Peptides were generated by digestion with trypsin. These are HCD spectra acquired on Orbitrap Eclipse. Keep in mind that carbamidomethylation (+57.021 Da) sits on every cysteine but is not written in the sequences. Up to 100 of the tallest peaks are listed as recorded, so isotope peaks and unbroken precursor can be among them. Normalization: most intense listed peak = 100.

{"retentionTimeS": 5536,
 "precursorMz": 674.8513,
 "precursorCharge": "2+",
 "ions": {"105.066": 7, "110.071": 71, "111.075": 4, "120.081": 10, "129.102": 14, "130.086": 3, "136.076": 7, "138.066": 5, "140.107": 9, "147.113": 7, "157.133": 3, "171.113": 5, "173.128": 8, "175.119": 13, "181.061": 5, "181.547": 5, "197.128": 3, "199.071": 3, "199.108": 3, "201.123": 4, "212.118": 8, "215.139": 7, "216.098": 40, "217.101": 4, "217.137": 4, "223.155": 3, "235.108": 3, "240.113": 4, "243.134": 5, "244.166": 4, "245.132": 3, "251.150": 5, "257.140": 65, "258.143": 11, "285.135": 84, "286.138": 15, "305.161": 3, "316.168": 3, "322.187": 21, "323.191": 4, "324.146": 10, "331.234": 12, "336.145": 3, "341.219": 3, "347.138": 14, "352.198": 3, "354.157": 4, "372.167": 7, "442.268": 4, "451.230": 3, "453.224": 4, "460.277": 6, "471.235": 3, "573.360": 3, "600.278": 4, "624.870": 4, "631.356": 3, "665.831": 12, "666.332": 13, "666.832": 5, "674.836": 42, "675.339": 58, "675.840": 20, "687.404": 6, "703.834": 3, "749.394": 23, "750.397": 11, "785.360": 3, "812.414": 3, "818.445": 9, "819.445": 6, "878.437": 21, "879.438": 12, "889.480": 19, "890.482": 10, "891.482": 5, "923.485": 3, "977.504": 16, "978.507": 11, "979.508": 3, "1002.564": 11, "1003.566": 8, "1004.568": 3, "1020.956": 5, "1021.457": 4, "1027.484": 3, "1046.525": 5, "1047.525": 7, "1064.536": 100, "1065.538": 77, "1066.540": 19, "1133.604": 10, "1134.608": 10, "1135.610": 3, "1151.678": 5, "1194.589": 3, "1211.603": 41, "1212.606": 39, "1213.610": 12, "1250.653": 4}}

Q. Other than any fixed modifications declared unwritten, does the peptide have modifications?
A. Yes. Modification(s): propionylation on K10.

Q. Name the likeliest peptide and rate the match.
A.
* SQMLAMNIEK(prop)K (prob. 0.90)

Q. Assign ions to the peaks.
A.
mz,ion
129.102,y1-H2O
130.086,y1-NH3
147.113,y1
199.071,b2-NH3
216.098,b2
217.101,b2 13C
331.234,y2
347.138,b3
442.268,y3-H2O
460.277,y3
573.360,y4
666.332,prec-NH3++
666.832,prec-NH3++ 13C
687.404,y5
818.445,y6
819.445,y6 13C
889.480,y7
890.482,y7 13C
891.482,y7 13C2
1002.564,y8
1003.566,y8 13C
1004.568,y8 13C2
1133.604,y9
1134.608,y9 13C
1135.610,y9 13C2

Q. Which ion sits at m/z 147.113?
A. That peak, m/z 147.113, is y1: the last residue (K), charge 1+.

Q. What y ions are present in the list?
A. y1, y2, y3, y4, y5, y6, y7, y8 and y9.

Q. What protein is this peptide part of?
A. Eukaryotic translation initiation factor 3 subunit E (EIF3E, P60228, Homo sapiens), residues 415 to 425.